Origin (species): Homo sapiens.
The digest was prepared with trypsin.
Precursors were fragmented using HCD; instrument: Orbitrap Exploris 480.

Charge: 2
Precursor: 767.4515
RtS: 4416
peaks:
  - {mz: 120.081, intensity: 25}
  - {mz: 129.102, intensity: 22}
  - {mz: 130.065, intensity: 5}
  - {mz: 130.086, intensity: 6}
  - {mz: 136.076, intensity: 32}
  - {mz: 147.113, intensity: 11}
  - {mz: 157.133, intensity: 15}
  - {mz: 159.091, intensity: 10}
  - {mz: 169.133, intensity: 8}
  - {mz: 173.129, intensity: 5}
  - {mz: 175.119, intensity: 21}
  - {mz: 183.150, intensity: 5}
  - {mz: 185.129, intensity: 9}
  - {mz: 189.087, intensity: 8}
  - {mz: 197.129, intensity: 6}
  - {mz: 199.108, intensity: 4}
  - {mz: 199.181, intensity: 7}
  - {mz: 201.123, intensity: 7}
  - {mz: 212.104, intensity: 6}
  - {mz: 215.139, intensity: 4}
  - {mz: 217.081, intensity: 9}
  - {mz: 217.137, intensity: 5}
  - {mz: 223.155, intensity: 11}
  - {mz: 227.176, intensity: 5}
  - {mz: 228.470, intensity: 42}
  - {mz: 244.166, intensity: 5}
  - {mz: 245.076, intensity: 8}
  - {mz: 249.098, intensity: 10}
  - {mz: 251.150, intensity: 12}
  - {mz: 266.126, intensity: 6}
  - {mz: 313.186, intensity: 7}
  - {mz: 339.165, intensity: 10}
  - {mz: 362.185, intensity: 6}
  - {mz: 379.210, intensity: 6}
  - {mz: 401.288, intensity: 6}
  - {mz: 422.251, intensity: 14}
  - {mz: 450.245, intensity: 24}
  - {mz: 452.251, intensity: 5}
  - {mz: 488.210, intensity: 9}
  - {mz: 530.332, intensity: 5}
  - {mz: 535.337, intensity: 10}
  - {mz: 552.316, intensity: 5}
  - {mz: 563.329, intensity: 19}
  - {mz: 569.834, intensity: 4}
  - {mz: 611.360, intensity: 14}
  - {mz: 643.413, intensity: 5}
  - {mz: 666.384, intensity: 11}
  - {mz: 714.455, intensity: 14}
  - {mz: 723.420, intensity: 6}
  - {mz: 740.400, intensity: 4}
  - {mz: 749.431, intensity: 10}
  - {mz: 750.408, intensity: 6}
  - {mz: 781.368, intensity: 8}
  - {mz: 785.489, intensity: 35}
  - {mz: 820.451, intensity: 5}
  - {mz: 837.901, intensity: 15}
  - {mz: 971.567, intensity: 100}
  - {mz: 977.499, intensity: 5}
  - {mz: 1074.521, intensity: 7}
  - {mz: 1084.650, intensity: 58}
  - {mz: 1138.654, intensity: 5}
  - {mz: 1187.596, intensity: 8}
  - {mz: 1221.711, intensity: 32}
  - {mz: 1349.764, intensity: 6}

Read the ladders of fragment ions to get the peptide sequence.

The precursor ion at m/z 767.4515 carries charge 2+, so its neutral mass is 1532.888 Da.

For the y series, read from the C-terminus and start from water plus a proton (19.018):
y1 175.119: +156.101 = R
y3 401.288: +226.169 = maybe L/I + L/I
y4 530.332: +129.044 = E
y5 643.413: +113.081 = L/I
y6 714.455: +71.042 = A
y7 785.489: +71.034 = A
y8 971.567: +186.078 = W
y9 1084.650: +113.083 = L/I
y10 1221.711: +137.061 = H
y11 1349.764: +128.053 = Q
From the final y ion to the whole peptide (MH+): 184.13 = perhaps A + L/I (order unknown)

Here is the b series, read from the N-terminus and starting from a proton (1.007):
b2 185.129: +184.122 = perhaps A + L/I (order unknown)
b3 313.186: +128.057 = Q
b4 450.245: +137.059 = H
b5 563.329: +113.084 = L/I
b7 820.451: +257.122 = perhaps A + W, or E + K (order unknown)

The steps fix <gap 184.122>QHLWAALE<gap 226.169>R, where a mass stands for residues that they leave open. L is written for L/I.

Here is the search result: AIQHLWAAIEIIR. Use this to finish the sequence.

Gap 184.122 -> AI (184.121)
Gap 226.169 -> II (226.168)
Total: 1532.883 Da calculated, 1532.888 Da from the precursor.

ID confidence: firm
Ions assigned: 175.119 [y_1] | 401.288 [y_3] | 530.332 [y_4] | 643.413 [y_5] | 714.455 [y_6] | 785.489 [y_7] | 971.567 [y_8] | 1084.650 [y_9] | 1221.711 [y_10] | 611.360 [y_10(2+)] | 1349.764 [y_11] | 185.129 [b_2] | 313.186 [b_3] | 450.245 [b_4] | 563.329 [b_5] | 820.451 [b_7] | 666.384 [y_11-18(2+)] | 723.420 [y_12-17(2+)] | 157.133 [a_2] | 422.251 [a_4] | 535.337 [a_5] | 199.181 [internal-II-28] | 223.155 [internal-HL-28] | 227.176 [internal-II] | 251.150 [internal-HL] | 266.126 [internal-QH] | 379.210 [internal-IQH] | 159.091 [imm(W)]